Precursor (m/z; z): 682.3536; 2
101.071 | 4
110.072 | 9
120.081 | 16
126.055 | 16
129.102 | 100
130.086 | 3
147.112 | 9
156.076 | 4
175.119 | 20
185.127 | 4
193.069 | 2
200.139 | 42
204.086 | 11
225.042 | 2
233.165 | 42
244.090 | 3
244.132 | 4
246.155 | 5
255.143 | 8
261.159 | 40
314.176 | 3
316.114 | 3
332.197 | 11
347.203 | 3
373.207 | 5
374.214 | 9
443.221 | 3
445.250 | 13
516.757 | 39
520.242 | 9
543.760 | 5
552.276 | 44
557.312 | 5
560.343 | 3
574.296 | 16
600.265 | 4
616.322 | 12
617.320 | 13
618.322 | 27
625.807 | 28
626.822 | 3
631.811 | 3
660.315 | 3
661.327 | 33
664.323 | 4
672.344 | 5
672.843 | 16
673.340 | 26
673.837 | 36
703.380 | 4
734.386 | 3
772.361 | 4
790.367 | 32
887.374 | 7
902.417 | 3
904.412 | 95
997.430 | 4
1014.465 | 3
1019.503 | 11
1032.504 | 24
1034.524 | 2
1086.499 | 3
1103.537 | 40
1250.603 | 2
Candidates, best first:
- LFAKNESEAQAR [99%]
Formula: C58H94N18O20; Calculated mass: 1362.6892 Da; Matched intensity: 68%; Neutral mass: 1362.693 Da; Order not fixed by the main ion series: none
Fragment ions:
101.071 | 4 (imm Q)
110.072 | 9 (?)
120.081 | 16 (imm F)
126.055 | 16 (?)
129.102 | 100 (?)
130.086 | 3 (?)
147.112 | 9 (?)
156.076 | 4 (?)
175.119 | 20 (y1)
185.127 | 4 (?)
193.069 | 2 (?)
200.139 | 42 (internal AK)
204.086 | 11 (?)
225.042 | 2 (?)
233.165 | 42 (a2)
244.090 | 3 (internal NE)
244.132 | 4 (?)
246.155 | 5 (y2)
255.143 | 8 (?)
261.159 | 40 (b2)
314.176 | 3 (?)
316.114 | 3 (?)
332.197 | 11 (b3)
347.203 | 3 (?)
373.207 | 5 (?)
374.214 | 9 (y3)
443.221 | 3 (internal AKNE)
445.250 | 13 (y4)
516.757 | 39 (y9 2+)
520.242 | 9 (?)
543.760 | 5 (y10-NH3 2+)
552.276 | 44 (y10 2+)
557.312 | 5 (b5-NH3)
560.343 | 3 (?)
574.296 | 16 (y5)
600.265 | 4 (?)
616.322 | 12 (?)
617.320 | 13 (?)
618.322 | 27 (?)
625.807 | 28 (y11 2+)
626.822 | 3 (?)
631.811 | 3 (?)
660.315 | 3 (?)
661.327 | 33 (y6)
664.323 | 4 (?)
672.344 | 5 (?)
672.843 | 16 (?)
673.340 | 26 (p-H2O 2+)
673.837 | 36 (p-NH3 2+)
703.380 | 4 (b6)
734.386 | 3 (?)
772.361 | 4 (y7-H2O)
790.367 | 32 (y7)
887.374 | 7 (y8-NH3)
902.417 | 3 (b8-NH3)
904.412 | 95 (y8)
997.430 | 4 (?)
1014.465 | 3 (?)
1019.503 | 11 (?)
1032.504 | 24 (y9)
1034.524 | 2 (?)
1086.499 | 3 (y10-NH3)
1103.537 | 40 (y10)
1250.603 | 2 (y11)

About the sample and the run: Proteins were cut into peptides with trypsin.